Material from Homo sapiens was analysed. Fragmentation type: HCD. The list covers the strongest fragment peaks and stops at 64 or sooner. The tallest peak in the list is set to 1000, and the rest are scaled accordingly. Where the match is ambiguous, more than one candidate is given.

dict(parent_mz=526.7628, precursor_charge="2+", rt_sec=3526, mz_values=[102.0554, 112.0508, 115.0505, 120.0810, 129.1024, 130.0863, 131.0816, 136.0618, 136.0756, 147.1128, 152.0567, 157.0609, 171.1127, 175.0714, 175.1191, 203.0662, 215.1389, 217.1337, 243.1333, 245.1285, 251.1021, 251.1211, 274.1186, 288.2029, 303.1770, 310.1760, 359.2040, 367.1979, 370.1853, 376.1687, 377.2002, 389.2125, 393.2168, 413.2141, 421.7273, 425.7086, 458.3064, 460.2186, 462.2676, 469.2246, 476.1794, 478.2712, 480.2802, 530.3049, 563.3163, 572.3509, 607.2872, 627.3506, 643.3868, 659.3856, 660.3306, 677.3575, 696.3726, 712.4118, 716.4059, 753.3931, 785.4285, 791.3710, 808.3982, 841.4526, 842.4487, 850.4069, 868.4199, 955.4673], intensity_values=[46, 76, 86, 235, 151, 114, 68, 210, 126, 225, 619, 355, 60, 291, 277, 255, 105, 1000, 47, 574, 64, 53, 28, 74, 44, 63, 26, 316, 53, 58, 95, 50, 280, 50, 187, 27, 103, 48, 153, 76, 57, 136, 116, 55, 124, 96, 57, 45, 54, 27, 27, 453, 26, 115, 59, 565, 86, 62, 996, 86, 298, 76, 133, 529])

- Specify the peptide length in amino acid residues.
  9 residues long.

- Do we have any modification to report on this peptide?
  None to report.

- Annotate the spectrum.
  175.12 is y1; 288.20 is y2; 462.27 is y4; 563.32 is y5; 677.36 is y6; 808.40 is y7; 955.47 is y8; 245.13 is b2; 376.17 is b3; 660.33 is y6-NH3; 791.37 is y7-NH3; 217.13 is a2; 157.06 is internal-SS-H2O; 175.07 is internal-SS; 120.08 is imm. F

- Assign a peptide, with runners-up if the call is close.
  PFMNTSSLR, 99%

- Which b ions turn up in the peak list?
  b2 and b3.

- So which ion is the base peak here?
  The ion observed at m/z 217.1337 is a2. It represents the first 2 residues (PF), charge 1+, minus CO.

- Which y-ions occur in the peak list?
  y1, y2, y4, y5, y6, y7 and y8.